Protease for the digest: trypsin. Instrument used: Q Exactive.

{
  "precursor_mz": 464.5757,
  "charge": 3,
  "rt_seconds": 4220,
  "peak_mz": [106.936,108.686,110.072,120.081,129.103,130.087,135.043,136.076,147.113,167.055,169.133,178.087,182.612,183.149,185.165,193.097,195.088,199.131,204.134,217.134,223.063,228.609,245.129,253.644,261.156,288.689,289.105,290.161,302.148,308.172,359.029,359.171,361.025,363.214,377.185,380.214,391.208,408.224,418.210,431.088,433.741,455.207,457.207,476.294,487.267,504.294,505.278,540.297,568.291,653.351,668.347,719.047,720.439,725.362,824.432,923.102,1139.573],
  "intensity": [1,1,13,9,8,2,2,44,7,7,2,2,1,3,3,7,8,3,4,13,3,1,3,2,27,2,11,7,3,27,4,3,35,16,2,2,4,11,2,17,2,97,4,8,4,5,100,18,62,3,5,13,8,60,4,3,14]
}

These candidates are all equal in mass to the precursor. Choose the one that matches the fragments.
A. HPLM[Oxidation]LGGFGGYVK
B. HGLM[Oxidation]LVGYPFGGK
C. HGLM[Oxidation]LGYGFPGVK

B

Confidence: very high, 99%
Ion assignments: 110.07 Imm-H, 120.08 Imm-F, 129.10 y1-H2O, 130.09 y1-NH3, 136.08 Imm-Y, 147.11 y1, 195.09 b2, 204.13 y2, 217.13 PF-CO internal, 245.13 PF internal, 261.16 y3, 290.16 b3-H2O, 302.15 PFG internal, 308.17 b3, 359.17 PFGG internal, 391.21 b4-CH4SO, 408.22 y4, 455.21 b4, 504.29 b5-CH4SO, 505.28 y5, 540.30 a5, 568.29 b5, 668.35 y6, 725.36 y7, 824.43 y8